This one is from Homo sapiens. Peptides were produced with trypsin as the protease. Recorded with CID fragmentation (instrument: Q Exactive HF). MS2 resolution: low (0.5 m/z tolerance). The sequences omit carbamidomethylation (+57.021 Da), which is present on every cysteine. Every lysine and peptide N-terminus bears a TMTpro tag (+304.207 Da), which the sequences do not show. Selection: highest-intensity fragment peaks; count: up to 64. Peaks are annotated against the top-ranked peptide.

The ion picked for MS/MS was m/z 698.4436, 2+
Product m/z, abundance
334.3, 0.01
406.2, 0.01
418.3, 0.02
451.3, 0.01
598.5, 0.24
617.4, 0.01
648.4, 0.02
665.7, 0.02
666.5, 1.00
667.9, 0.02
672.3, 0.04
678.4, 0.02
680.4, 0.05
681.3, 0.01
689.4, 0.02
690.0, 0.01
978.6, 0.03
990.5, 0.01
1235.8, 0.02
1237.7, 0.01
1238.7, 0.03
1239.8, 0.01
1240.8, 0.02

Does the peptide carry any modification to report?
Nope.

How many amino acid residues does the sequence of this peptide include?
The peptide is 7 residues long.

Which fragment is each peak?
y1 +K = 451.3; y3 +TN = 666.5; y6 +AQI = 978.6; b1 +L = 418.3; b3 +AQ = 617.4

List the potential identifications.
LAQITNK - probable

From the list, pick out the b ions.
b1 and b3.